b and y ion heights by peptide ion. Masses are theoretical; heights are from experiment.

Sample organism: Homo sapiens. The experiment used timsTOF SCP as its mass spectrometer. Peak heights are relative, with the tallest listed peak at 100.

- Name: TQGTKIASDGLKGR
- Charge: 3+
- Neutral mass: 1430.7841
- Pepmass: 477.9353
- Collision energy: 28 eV
mz | rel_int | Annotation
916.521 | 49 | y9
803.437 | 78 | y8
787.431 | 49 | b8
732.400 | 58 | y7
645.368 | 87 | y6
601.846 | 64 | y12 2+
530.341 | 100 | y5
522.812 | 45 | y10 2+
516.278 | 10 | b5
473.319 | 52 | y4
458.764 | 78 | y9 2+
366.704 | 98 | y7 2+
360.235 | 66 | y3
287.135 | 54 | b3
265.674 | 55 | y5 2+
230.114 | 82 | b2

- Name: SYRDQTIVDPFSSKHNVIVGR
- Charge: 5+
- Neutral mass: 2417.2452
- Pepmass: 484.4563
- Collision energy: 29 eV
mz | rel_int | Annotation
1096.622 | 6 | y10
1078.516 | 26 | b9
922.558 | 25 | y8
864.421 | 24 | b7
794.463 | 50 | y7
751.337 | 31 | b6
728.389 | 43 | y13 2+
705.338 | 22 | b12 2+
670.875 | 37 | y12 2+
657.404 | 77 | y6
650.289 | 18 | b5
548.815 | 32 | y10 2+
543.361 | 51 | y5
522.231 | 79 | b4
505.299 | 48 | y9 2+
461.783 | 89 | y8 2+
444.293 | 100 | y4
407.204 | 14 | b3
397.735 | 66 | y7 2+
376.172 | 33 | b6 2+
331.209 | 58 | y3
232.140 | 38 | y2

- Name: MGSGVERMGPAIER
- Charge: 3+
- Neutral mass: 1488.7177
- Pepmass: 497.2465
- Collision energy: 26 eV
mz | rel_int | Annotation
905.397 | 18 | b9
773.397 | 23 | y7
717.335 | 11 | b7
679.846 | 100 | y13 2+
658.310 | 25 | b13 2+
651.335 | 62 | y12 2+
642.357 | 29 | y6
607.819 | 23 | y11 2+
585.336 | 21 | y5
579.308 | 27 | y10 2+
561.234 | 9 | b6
529.774 | 32 | y9 2+
488.283 | 28 | y4
417.246 | 23 | y3
333.123 | 18 | b4
304.162 | 18 | y2

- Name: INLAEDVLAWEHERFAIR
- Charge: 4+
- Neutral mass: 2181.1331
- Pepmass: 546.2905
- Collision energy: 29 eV
mz | rel_int | Annotation
928.511 | 83 | y7
821.428 | 84 | y13 2+
763.915 | 97 | y12 2+
714.381 | 100 | y11 2+
657.839 | 88 | y10 2+
656.325 | 90 | b6
622.320 | 100 | y9 2+
506.309 | 47 | y4
288.203 | 70 | y2

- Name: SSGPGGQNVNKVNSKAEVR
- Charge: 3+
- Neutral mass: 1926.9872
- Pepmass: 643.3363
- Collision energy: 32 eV
mz | rel_int | Annotation
1030.600 | 28 | y9
902.505 | 20 | y8
898.401 | 29 | b10
877.469 | 42 | y17 2+
877.445 | 33 | b18 2+
827.911 | 37 | b17 2+
803.437 | 24 | y7
800.432 | 18 | y15 2+
771.921 | 55 | y14 2+
743.410 | 50 | y13 2+
689.394 | 54 | y6
679.381 | 64 | y12 2+
602.362 | 16 | y5
571.247 | 48 | b7
474.267 | 18 | y4
451.756 | 50 | y8 2+
402.222 | 100 | y7 2+
386.167 | 35 | b5
345.201 | 43 | y6 2+
274.187 | 65 | y2